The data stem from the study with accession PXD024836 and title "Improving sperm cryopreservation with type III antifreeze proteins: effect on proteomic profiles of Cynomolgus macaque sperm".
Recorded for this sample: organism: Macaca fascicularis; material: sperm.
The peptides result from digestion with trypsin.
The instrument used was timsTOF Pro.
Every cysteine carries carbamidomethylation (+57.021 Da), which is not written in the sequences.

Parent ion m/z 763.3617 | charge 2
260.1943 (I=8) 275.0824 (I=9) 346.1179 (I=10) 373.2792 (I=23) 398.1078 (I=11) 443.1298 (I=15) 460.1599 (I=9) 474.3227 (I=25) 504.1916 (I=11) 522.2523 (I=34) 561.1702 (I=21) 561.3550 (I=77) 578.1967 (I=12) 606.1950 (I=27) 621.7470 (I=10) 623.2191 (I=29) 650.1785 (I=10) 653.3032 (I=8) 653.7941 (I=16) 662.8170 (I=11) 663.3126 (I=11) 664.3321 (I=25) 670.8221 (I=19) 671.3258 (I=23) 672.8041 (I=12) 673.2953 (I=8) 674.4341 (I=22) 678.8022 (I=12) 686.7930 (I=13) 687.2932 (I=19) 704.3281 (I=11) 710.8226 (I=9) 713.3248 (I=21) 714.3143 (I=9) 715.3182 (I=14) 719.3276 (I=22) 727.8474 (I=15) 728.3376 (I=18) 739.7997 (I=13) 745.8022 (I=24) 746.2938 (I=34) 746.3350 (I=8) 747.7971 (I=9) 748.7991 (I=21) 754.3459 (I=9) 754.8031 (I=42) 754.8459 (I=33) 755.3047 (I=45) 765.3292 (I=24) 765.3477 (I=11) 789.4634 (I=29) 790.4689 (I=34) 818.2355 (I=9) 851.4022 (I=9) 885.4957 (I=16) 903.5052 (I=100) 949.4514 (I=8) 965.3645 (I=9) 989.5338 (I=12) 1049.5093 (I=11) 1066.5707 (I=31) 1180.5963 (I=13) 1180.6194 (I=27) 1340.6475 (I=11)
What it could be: {"ANCNYNDISTLLK": 0.99}
Modifications: only the fixed ones | Calculated mass: 1524.7242 Da | Error: -10.1 ppm | Share of listed intensity explained: 47% | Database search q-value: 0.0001 | Neutral mass: 1524.709 Da | Residues whose order the peaks leave open: L12-K13
Labelled peaks: y(2) +LK (260.19) | y(3) +L (373.28) | y(4) +T (474.32) | y(5) +S (561.36) | y(6) +I (674.43) | y(7) +D (789.46) | y(8) +N (903.51) | y(9) +Y (1066.57) | y(10) +N (1180.62) | y(11) +C (1340.65) | y(11)++ (670.82) | y(12)++ +N (727.85) | b(3) +ANC (346.12) | b(4) +N (460.16) | b(5) +Y (623.22) | b(8) +NDI (965.36) | y(8)-H2O (885.50) | y(12)-NH3++ (719.33) | b(4)-NH3 (443.13) | b(5)-NH3 (606.20) | precursor-H2O++ (754.35) | precursor-NH3++ (754.85) | y(11)++ M+1 (671.33)